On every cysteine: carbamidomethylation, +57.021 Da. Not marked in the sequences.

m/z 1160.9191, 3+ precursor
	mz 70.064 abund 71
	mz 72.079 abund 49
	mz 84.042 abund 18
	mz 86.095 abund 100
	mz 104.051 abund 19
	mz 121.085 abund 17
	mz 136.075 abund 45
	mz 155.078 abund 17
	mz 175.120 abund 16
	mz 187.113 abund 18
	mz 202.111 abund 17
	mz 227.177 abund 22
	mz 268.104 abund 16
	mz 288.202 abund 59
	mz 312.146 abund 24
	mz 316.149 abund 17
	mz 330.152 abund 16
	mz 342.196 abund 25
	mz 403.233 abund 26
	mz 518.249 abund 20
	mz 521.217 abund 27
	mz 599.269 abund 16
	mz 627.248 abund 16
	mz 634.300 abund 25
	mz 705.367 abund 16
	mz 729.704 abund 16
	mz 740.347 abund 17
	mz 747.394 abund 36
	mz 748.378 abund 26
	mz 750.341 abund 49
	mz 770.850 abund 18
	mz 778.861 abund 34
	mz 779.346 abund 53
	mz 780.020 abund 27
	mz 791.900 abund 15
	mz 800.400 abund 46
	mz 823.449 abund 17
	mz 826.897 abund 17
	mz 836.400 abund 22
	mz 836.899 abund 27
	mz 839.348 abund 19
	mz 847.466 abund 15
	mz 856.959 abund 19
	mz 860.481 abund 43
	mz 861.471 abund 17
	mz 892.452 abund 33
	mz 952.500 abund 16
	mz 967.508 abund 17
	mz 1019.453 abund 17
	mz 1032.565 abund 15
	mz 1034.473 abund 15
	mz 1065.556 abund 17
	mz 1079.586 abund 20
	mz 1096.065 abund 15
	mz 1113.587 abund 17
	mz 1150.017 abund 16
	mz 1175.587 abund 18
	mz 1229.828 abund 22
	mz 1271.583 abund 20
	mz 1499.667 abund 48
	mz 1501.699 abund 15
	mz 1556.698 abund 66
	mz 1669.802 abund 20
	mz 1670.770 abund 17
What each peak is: 175.120 [y1] | 288.202 [y2] | 403.233 [y3] | 518.249 [y4] | 892.452 [y7] | 1271.583 [y10] | 1499.667 [y12] | 750.341 [y12(2+)] | 1556.698 [y13] | 778.861 [y13(2+)] | 1669.802 [y14] | 521.217 [b4] | 634.300 [b5] | 747.394 [b6] | 860.481 [b7] | 1175.587 [b10] | 826.897 [y14-NH3(2+)] | 1096.065 [y19-H2O(2+)] | 227.177 [IL internal] | 70.064 [imm P] | 72.079 [imm V] | 86.095 [imm L/I] | 104.051 [imm M] | 136.075 [imm Y]
Suggested sequence: LDYEILLEADPDVLLVLGPMTDYFNIDDIR
Match probability: 90%
Modified residues: none
Precursor mass error: -1.9 ppm
Cleavages seen: 14 of 29
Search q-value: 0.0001

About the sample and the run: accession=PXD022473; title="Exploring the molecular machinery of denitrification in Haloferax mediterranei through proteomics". Organism: Haloferax mediterranei ATCC 33500. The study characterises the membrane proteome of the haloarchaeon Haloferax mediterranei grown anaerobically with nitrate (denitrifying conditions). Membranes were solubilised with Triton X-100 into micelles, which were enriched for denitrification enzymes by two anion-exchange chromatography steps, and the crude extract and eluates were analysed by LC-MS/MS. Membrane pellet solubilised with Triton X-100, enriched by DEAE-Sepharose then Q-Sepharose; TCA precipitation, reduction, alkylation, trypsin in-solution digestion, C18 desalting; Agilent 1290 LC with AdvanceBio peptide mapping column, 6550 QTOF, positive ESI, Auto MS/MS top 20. Recorded for this sample: strain: R-4 (ATCC 33500); material: membrane fraction (detergent micelles); genotype: wild type; treatment: anaerobic with 50 mM nitrate (denitrifying); time: 6 days anaerobic incubation; medium: 20% salt water with 0.5% yeast extract; extract: Triton X-100 solubilised membrane proteins; method: reversed-phase peptide LC, positive ESI QTOF, Auto MS/MS. Protease used: trypsin. Note that fragmentation was by CID.